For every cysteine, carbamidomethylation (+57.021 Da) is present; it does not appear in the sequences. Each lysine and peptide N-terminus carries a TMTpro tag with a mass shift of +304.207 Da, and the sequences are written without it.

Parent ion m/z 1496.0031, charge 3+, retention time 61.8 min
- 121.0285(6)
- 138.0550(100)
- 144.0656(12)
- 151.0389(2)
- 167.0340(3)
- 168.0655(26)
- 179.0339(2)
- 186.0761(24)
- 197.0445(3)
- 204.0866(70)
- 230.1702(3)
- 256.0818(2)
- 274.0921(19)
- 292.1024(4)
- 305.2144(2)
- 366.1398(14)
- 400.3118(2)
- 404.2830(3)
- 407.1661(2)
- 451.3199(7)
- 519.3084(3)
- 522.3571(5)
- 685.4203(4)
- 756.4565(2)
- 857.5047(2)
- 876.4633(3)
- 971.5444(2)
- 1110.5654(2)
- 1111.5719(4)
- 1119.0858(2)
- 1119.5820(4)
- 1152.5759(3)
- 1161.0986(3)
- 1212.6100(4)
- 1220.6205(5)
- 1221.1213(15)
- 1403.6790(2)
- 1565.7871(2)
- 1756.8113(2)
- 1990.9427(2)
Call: VDLEDFENNTAYAK with an N-glycan of about 2247 Da, composition not settled, taking the precursor as the M+2 isotope peak (high, 90%)
Observed mass: 4484.987 Da
Fragment assignments: 138.0550 [oxonium HexNAc fragment] | 144.0656 [oxonium HexNAc fragment] | 168.0655 [oxonium HexNAc-2H2O] | 186.0761 [oxonium HexNAc-H2O] | 204.0866 [oxonium HexNAc] | 274.0921 [oxonium NeuAc-H2O] | 292.1024 [oxonium NeuAc] | 305.2144 [intact tag] | 366.1398 [oxonium HexHexNAc] | 404.2830 [b1] | 451.3199 [y1] | 519.3084 [b2] | 522.3571 [y2] | 685.4203 [y3] | 756.4565 [y4] | 857.5047 [y5] | 876.4633 [b5] | 971.5444 [y6] | 1119.0858 [Y0^2] | 1119.5820 [Y0^2+i] | 1152.5759 [b7] | 1220.6205 [Y1^2] | 1221.1213 [Y1^2+i]

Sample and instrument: Sampled organism(s): Homo sapiens. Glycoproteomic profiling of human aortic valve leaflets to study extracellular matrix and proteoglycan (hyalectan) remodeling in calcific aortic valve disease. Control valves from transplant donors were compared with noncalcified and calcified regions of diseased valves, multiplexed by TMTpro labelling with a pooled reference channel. The sample: material: aortic valve leaflet; extract: guanidine HCl extract, glycopeptide enriched (HILIC-Z); multiplexed groups: control valve, noncalcified and calcified regions of diseased valve, pooled reference. Digestion protease: trypsin. Instrument: Orbitrap Ascend; fragmentation: HCD.